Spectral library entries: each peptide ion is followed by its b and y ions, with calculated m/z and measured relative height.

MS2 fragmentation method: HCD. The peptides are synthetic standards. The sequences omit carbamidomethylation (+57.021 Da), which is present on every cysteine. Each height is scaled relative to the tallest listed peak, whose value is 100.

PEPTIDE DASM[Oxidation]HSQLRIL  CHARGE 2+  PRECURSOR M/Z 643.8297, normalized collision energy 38
132.102; 12 (y(1))
187.071; 33 (b(2))
245.186; 5 (y(2))
274.103; 17 (b(3))
401.287; 17 (y(3))
433.764; 33 (y(7)^2)
507.282; 4 (y(8)^2)
514.371; 20 (y(4))
521.740; 7 (b(9)^2)
550.798; 4 (y(9)^2)
558.198; 3 (b(5))
578.282; 2 (b(10)^2)
642.430; 28 (y(5))
645.230; 2 (b(6))
729.462; 100 (y(6))
773.288; 2 (b(7))
866.521; 48 (y(7))
1013.556; 2 (y(8))

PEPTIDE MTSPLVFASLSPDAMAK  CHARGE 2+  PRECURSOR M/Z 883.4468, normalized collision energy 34
147.113; 21 (y(1))
218.150; 16 (y(2))
233.095; 9 (b(2))
320.127; 5 (b(3))
349.190; 22 (y(3))
417.180; 8 (b(4))
420.228; 32 (y(4))
530.264; 15 (b(5))
535.254; 6 (y(5))
632.307; 92 (y(6))
719.339; 65 (y(7))
832.423; 21 (y(8))
919.455; 55 (y(9))
990.492; 62 (y(10))
1137.561; 100 (y(11))
1236.629; 35 (y(12))
1446.766; 9 (y(14))

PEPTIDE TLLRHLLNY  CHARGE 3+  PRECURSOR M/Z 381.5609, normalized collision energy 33
182.081; 24 (y(1))
215.139; 11 (b(2))
296.124; 1 (y(2))
311.195; 21 (b(5)^2)
328.223; 1 (b(3))
367.737; 27 (b(6)^2)
424.279; 12 (b(7)^2)
481.301; 5 (b(8)^2)
484.324; 31 (b(4))
621.383; 100 (b(5))
734.467; 29 (b(6))
847.551; 5 (b(7))

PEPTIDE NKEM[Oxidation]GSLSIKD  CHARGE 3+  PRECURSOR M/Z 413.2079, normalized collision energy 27
134.045; 45 (y(1))
231.632; 12 (y(4)^2)
243.145; 4 (b(2))
260.115; 9 (b(4)^2)
262.140; 100 (y(2))
288.174; 4 (y(5)^2)
288.626; 4 (b(5)^2)
331.690; 3 (y(6)^2)
332.142; 14 (b(6)^2)
372.188; 9 (b(3))
375.224; 24 (y(3))
462.256; 93 (y(4))
519.223; 3 (b(4))
562.287; 12 (y(10)^2)
575.340; 44 (y(5))
576.245; 8 (b(5))
662.372; 9 (y(6))
663.277; 16 (b(6))
719.393; 6 (y(7))
776.361; 3 (b(7))

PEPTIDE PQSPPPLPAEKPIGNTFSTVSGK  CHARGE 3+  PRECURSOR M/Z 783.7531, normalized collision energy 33
147.113; 10 (y(1))
204.134; 12 (y(2))
226.119; 100 (b(2))
291.166; 28 (y(3))
313.151; 66 (b(3))
390.235; 9 (y(4))
410.203; 5 (b(4))
491.282; 7 (y(5))
507.256; 4 (b(5))
578.314; 10 (y(6))
604.320; 17 (y(12)^2)
668.367; 6 (y(13)^2)
717.393; 19 (b(7))
725.383; 8 (y(7))
768.407; 3 (y(15)^2)
816.933; 28 (y(16)^2)
826.430; 6 (y(8))
885.483; 3 (b(9))
922.002; 16 (y(18)^2)
940.473; 5 (y(9))
970.528; 59 (y(19)^2)
980.512; 4 (b(19)^2)
997.495; 20 (y(10))
1014.525; 5 (b(10))
1019.054; 45 (y(20)^2)
1062.570; 21 (y(21)^2)
1110.579; 3 (y(11))
1207.632; 49 (y(12))
1335.727; 4 (y(13))
1464.769; 3 (y(14))
1632.859; 14 (y(16))
1842.996; 3 (y(18))

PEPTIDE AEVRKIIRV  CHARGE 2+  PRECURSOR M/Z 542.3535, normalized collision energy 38
201.087; 22 (b(2))
392.779; 100 (y(6)^2)
442.314; 48 (y(7)^2)
500.355; 18 (y(4))
628.450; 25 (y(5))
810.520; 20 (b(7))

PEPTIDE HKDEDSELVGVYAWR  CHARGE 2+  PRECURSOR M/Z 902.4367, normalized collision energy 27
175.119; 9 (y(1))
266.161; 35 (b(2))
510.231; 11 (b(4))
595.299; 9 (y(4))
625.258; 17 (b(5))
751.389; 27 (y(6))
833.907; 56 (y(14)^2)
850.457; 20 (y(7))
954.416; 12 (b(8))
963.541; 14 (y(8))
1053.485; 14 (b(9))
1179.616; 29 (y(10))
1209.575; 10 (b(11))
1294.643; 21 (y(11))
1423.685; 15 (y(12))
1538.712; 100 (y(13))

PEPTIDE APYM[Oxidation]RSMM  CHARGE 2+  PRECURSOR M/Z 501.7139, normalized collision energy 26
150.058; 7 (y(1))
169.097; 11 (b(2))
281.099; 2 (y(2))
332.160; 2 (b(3))
361.668; 2 (b(6)^2)
417.669; 8 (y(6)^2)
427.188; 9 (b(7)^2)
466.195; 100 (y(7)^2)
479.196; 1 (b(4))
524.232; 2 (y(4))
671.267; 10 (y(5))
722.329; 2 (b(6))
834.331; 34 (y(6))
853.370; 7 (b(7))
931.383; 6 (y(7))

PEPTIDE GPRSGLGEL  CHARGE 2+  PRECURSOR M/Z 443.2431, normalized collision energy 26
132.102; 44 (y(1))
155.081; 1 (b(2))
261.145; 2 (y(2))
284.664; 1 (b(6)^2)
311.183; 3 (b(3))
313.174; 3 (b(7)^2)
318.166; 3 (y(3))
377.696; 27 (b(8)^2)
398.215; 1 (b(4))
414.732; 1 (y(8)^2)
431.250; 1 (y(4))
455.236; 3 (b(5))
568.320; 39 (b(6))
575.304; 1 (y(6))
625.342; 46 (b(7))
731.405; 1 (y(7))
754.384; 100 (b(8))

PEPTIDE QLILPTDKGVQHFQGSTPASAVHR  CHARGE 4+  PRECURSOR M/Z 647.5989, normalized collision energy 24
175.119; 4 (y(1))
241.645; 3 (y(4)^2)
242.150; 22 (b(2))
285.161; 13 (y(5)^2)
312.178; 9 (y(2))
355.234; 17 (b(3))
369.206; 87 (y(7)^2)
411.246; 11 (y(3))
419.730; 6 (y(8)^2)
468.318; 5 (b(4))
482.283; 12 (y(4))
491.757; 4 (y(10)^2)
555.786; 4 (y(11)^2)
569.315; 39 (y(5))
602.983; 5 (y(17)^3)
629.320; 27 (y(12)^2)
640.353; 15 (y(6))
641.326; 34 (y(18)^3)
707.359; 100 (y(20)^3)
737.405; 52 (y(7))
739.412; 4 (b(13)^2)
745.054; 38 (y(21)^3)
761.879; 7 (y(14)^2)
782.749; 49 (y(22)^3)
811.413; 7 (y(15)^2)
838.453; 4 (y(8))
839.924; 8 (y(16)^2)
903.972; 6 (y(17)^2)
925.992; 11 (b(17)^2)
982.506; 5 (y(10))

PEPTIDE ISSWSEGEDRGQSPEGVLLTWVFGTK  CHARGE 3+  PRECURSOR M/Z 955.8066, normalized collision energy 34
147.113; 21 (y(1))
201.123; 28 (b(2))
248.160; 14 (y(2))
305.182; 51 (y(3))
452.250; 100 (y(4))
551.319; 41 (y(5))
723.903; 6 (y(13)^2)
737.398; 39 (y(6))
838.446; 49 (y(7))
851.869; 4 (b(16)^2)
938.010; 8 (y(17)^2)
951.530; 45 (y(8))
1064.614; 37 (y(9))
1088.555; 23 (y(20)^2)
1153.077; 14 (y(21)^2)
1163.682; 8 (y(10))
1196.593; 28 (y(22)^2)
1289.632; 9 (y(23)^2)
1332.582; 11 (b(12))
1333.148; 9 (y(24)^2)
1349.746; 7 (y(12))
1376.664; 11 (y(25)^2)
1419.614; 11 (b(13))
1446.799; 11 (y(13))

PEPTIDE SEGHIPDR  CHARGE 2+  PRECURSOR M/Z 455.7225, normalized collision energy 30
175.119; 47 (y(1))
217.082; 9 (b(2))
319.174; 23 (y(5)^2)
347.685; 34 (y(6)^2)
387.199; 100 (y(3))
411.162; 45 (b(4))
500.283; 46 (y(4))
524.246; 18 (b(5))
694.363; 33 (y(6))